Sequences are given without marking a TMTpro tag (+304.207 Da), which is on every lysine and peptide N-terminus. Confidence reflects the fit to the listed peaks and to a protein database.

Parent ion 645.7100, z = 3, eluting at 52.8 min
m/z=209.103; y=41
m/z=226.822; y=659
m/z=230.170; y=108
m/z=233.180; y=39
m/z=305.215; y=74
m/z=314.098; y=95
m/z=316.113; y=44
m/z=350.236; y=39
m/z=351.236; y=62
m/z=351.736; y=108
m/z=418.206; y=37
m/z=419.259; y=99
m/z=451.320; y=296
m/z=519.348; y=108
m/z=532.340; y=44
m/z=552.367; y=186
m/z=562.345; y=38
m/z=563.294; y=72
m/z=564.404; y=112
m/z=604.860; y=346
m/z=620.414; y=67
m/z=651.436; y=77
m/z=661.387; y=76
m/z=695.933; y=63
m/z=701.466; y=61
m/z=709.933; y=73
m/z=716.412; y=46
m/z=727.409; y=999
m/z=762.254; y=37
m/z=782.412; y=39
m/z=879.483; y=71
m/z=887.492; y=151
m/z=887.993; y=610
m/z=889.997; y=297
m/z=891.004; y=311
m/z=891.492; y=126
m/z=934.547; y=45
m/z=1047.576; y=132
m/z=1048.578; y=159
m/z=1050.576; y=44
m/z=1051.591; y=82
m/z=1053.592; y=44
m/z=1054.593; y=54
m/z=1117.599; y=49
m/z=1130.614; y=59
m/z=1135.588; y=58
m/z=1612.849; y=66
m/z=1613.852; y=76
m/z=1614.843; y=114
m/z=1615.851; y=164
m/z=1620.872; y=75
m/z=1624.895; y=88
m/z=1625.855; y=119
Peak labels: {"727.409": "y6", "604.860": "b5++", "419.259": "b1", "661.387": "b3", "305.215": "whole tag", "709.933": "b7++", "532.340": "b2", "418.206": "y3"}
Putative IDs: {"NLQ(+0.98)KDPIVQDR": "firm, 98%"}
Modified residues: deamidation on Q3
Elemental formula: C72[13C]14H145N19[15N]4O26
Monoisotopic mass: 1934.1082 Da
Mass error: -0.0 ppm
Matched intensity: 24%
Taxon: Bdellovibrio bacteriovorus
Observed mass: 1934.108 Da
Order not fixed by the main ion series: K4-D5, P6-I7, Q9-R11

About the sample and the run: Digested with trypsin. Analysis was carried out on Orbitrap Fusion Lumos.